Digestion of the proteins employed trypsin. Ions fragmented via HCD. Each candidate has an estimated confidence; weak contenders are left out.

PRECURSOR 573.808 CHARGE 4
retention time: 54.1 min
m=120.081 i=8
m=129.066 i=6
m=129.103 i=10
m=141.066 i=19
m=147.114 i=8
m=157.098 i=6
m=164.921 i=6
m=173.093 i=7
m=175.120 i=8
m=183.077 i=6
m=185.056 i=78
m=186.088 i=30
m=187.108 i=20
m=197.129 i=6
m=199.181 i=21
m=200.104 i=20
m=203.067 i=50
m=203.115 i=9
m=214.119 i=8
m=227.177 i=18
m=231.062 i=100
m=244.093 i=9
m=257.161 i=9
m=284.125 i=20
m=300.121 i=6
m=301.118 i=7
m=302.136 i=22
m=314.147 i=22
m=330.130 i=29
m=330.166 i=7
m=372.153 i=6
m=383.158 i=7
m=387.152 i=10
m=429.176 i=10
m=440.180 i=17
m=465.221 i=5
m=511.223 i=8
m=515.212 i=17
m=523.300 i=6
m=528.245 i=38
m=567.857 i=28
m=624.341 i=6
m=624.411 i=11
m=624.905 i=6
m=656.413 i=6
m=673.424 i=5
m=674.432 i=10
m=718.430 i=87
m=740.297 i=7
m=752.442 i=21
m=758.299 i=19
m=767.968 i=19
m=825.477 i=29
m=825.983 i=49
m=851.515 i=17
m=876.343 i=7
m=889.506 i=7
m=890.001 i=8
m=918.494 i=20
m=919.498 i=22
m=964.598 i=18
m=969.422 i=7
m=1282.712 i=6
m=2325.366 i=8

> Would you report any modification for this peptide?
The answer is no.

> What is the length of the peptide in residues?
22 residues.

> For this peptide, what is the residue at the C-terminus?
R (arginine).

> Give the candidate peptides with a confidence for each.
DDVGGAQDVGMLGILVKTGKYR
Match probability: 99%
Other contenders: none

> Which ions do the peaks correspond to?
  175.120 y1+
  523.300 y4+
  752.442 y6+
  851.515 y7+
  964.598 y8+
  567.857 y10++
  718.430 y13++
  767.968 y14++
  825.477 y15++
  889.506 y16++
  231.062 b2+
  330.130 b3+
  387.152 b4+
  515.212 b6+
  758.299 b8+
  203.067 a2+
  302.136 a3+
  129.066 int. GA
  129.103 int. VG-CO
  157.098 int. VG
  186.088 int. GGA
  199.181 int. IL-CO
  200.104 int. AQ
  214.119 int. VGG
  227.177 int. IL
  244.093 int. QD
  314.147 int. GGAQ
  372.153 int. GAQD
  825.983 y15++ iso1
  890.001 y16++ iso1

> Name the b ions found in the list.
b2, b3, b4, b6 and b8.